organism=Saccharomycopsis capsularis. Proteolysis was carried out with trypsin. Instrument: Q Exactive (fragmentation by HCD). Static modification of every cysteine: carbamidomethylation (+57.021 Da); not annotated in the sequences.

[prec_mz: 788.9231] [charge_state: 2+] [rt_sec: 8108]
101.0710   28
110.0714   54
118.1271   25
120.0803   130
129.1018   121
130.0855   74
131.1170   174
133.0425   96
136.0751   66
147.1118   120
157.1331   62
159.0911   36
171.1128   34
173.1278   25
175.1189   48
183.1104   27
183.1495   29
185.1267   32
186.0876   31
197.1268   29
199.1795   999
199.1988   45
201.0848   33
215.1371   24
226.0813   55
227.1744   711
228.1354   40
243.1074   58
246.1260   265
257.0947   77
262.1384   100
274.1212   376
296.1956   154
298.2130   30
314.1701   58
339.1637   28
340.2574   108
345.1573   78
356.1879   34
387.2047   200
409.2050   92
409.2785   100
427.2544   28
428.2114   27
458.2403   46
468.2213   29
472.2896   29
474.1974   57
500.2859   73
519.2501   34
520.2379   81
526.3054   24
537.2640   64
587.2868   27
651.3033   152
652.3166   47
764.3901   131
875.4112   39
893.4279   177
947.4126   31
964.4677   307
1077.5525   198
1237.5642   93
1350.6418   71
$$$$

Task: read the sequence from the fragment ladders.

Charge 2+ and m/z 788.9231 put the neutral mass of the precursor at 1575.832 Da.

The y-ion series, read from the C-terminus, with a start of 19.018 (water plus a proton):
y1 147.1118: +128.0940 = K
y2 262.1384: +115.0266 = D
y3 409.2050: +147.0666 = F
y4 537.2640: +128.0590 = Q
y5 651.3033: +114.0393 = N
y6 764.3901: +113.0868 = L/I
y7 893.4279: +129.0378 = E
y8 964.4677: +71.0398 = A
y9 1077.5525: +113.0848 = L/I
What remains between the final y ion and the whole peptide (MH+)? 499.29 = an unassigned stretch

Series: b; read from: N-terminus; start: a proton (1.007):
b2 227.1744: +226.1671 = maybe L/I + L/I
b3 340.2574: +113.0830 = L/I
b4 500.2859: +160.0285 = C(+57.02)

Together the steps give [226.1671 Da]LCLAELNQFDK, with each open stretch written as its mass. Mass does not tell L from I, so L stands for either.

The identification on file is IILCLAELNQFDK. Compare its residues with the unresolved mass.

226.1671 Da is II, whose residues add up to 226.168.
Its calculated mass is 1575.833 Da, and the precursor gives 1575.832.

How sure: 99%
What each peak is: 101.07 immonium Q; 120.08 immonium F; 129.10 y(1)-H2O; 130.09 y(1)-NH3; 133.04 immonium C(cam); 147.11 y(1); 157.13 internal-LA-CO; 185.13 internal-LA; 199.18 a(2); 201.08 internal-AE; 227.17 b(2); 243.11 internal-NQ; 246.13 internal-LC-CO; 262.14 y(2); 274.12 internal-LC; 314.17 internal-LAE; 340.26 b(3); 345.16 internal-CLA; 356.19 internal-LNQ; 387.20 internal-ILC; 409.21 y(3); 427.25 internal-LAEL; 428.21 internal-AELN; 458.24 internal-LCLA; 472.29 a(4); 474.20 internal-CLAE; 500.29 b(4); 519.25 y(4)-H2O; 520.24 y(4)-NH3; 537.26 y(4); 651.30 y(5); 764.39 y(6); 893.43 y(7); 964.47 y(8); 1077.55 y(9)